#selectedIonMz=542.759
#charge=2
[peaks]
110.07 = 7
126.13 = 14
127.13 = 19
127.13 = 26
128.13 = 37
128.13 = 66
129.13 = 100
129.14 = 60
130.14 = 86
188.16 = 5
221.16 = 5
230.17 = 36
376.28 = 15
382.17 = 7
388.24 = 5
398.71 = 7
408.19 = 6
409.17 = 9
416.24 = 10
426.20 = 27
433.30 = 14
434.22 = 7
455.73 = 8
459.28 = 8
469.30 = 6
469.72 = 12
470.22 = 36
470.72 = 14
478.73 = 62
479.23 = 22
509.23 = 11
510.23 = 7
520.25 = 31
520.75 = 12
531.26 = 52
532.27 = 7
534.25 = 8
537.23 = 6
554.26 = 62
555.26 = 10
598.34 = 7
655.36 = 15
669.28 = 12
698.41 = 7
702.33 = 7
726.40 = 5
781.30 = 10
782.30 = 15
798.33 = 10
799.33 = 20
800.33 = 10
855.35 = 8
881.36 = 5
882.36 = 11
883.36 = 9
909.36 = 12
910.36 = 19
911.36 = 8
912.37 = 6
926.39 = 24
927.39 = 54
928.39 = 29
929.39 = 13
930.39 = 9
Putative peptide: unassigned
Precursor neutral mass: 1083.503 Da

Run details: Organism: Mus musculus. Experimental condition: strain: C57BL/6J; material: pancreatic islets. Expect fragment mass errors of up to 0.5 m/z.